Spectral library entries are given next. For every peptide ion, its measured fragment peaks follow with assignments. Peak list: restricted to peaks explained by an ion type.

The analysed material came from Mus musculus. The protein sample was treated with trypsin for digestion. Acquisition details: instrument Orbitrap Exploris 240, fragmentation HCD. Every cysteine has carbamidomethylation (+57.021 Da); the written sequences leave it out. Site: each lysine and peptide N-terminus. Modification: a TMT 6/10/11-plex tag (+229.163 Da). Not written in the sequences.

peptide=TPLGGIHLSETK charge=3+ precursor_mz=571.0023
110.0696 [100%] imm(H)
183.1465 [1%] int. PL-CO
211.1404 [1%] int. PL
223.1520 [7%] int. IH-CO
230.1665 [18%] whole tag
251.1464 [7%] int. IH
303.2180 [3%] a1
325.1822 [3%] int. PLGG
331.2127 [12%] b1
376.2701 [10%] y1
438.2650 [1%] int. PLGGI
444.2619 [1%] b7-H2O²⁺
453.2672 [9%] b7²⁺
463.2610 [1%] y6-H2O²⁺
472.2671 [3%] y6²⁺
477.3162 [12%] y2
509.8085 [1%] b8²⁺
513.3522 [1%] a3
541.3467 [3%] b3
544.3183 [2%] b9-H2O²⁺
553.3245 [1%] b9²⁺
575.3212 [1%] int. PLGGIH
588.3464 [2%] y3-H2O
598.3668 [5%] b4
606.3565 [10%] y3
627.3929 [5%] a5
655.3874 [55%] b5
675.3764 [3%] y4-H2O
690.8950 [2%] y11²⁺
693.3863 [51%] y4
740.4742 [33%] a6
750.4614 [1%] b6-H2O
768.4689 [52%] b6
788.4597 [3%] y5-H2O
806.4686 [26%] y5
905.5300 [2%] b7
943.5266 [4%] y6
Conf.: 99%

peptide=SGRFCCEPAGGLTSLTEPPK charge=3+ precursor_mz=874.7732
230.1666 [18%] whole tag
237.1644 [5%] y2²⁺
283.1357 [3%] int. PAGG
285.6900 [12%] y3²⁺
376.2701 [50%] y1
473.3213 [55%] y2
552.3624 [5%] y3-H2O
563.7438 [16%] b7²⁺
570.3725 [100%] y3
612.2696 [8%] b8²⁺
647.7874 [9%] b9²⁺
660.3569 [3%] b4-NH3
676.2968 [10%] b10²⁺
681.4024 [12%] y4-H2O
699.4124 [9%] y4
704.8068 [39%] b11²⁺
761.3480 [21%] b12²⁺
800.4583 [13%] y5
802.8660 [10%] b13-H2O²⁺
811.8710 [16%] b13²⁺
820.3831 [5%] b5-NH3
846.3813 [18%] b14-H2O²⁺
855.3863 [16%] b14²⁺
902.9232 [3%] b15-H2O²⁺
911.9274 [4%] b15²⁺
913.5406 [4%] y6
953.4459 [8%] b16-H2O²⁺
962.4528 [3%] b16²⁺
962.9518 [4%] b16²⁺+i
1000.5717 [4%] y7
1098.4840 [9%] a7
1109.4518 [11%] b7-NH3
1126.4780 [11%] b7
1266.5717 [5%] a9
1294.5663 [3%] b9
1351.5857 [3%] b10
1380.6116 [3%] a11
1391.5807 [3%] b11-NH3
1408.6060 [8%] b11
1493.6934 [8%] a12
1521.6874 [3%] b12
Conf.: 99%

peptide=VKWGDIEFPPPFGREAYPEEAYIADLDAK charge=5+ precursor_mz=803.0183
120.0790 [14%] imm(F)
136.0737 [100%] imm(Y)
201.1201 [8%] int. DI-CO
227.0991 [8%] int. PE
229.1146 [5%] int. DI
230.1665 [20%] whole tag
300.1509 [6%] int. IAD
356.1397 [10%] int. PEE
376.2697 [33%] y1
427.1752 [6%] int. PEEA
447.3058 [65%] y2
522.8076 [54%] b5²⁺
562.3307 [78%] y3
579.3489 [15%] b6²⁺
643.8687 [95%] b7²⁺
675.4119 [23%] y4
717.4009 [85%] b8²⁺
762.4075 [8%] b16³⁺
765.9266 [18%] b9²⁺
790.4382 [35%] y5
816.7610 [17%] b17³⁺
817.0955 [29%] b17³⁺+i
843.4652 [4%] y6-H2O
861.4731 [35%] y6
892.1267 [13%] b19³⁺
892.4598 [32%] b19³⁺+i
935.1395 [28%] b20³⁺
935.4731 [60%] b20³⁺+i
958.8181 [16%] b21³⁺
959.1512 [43%] b21³⁺+i
974.5546 [5%] y7
1044.6063 [9%] b5
1224.6394 [9%] b17²⁺
1286.7284 [14%] b7
1402.2122 [7%] b20²⁺
1402.7080 [12%] b20²⁺+i
1405.8058 [5%] a8
1433.7955 [21%] b8
1437.7264 [8%] b21²⁺
Conf.: 99%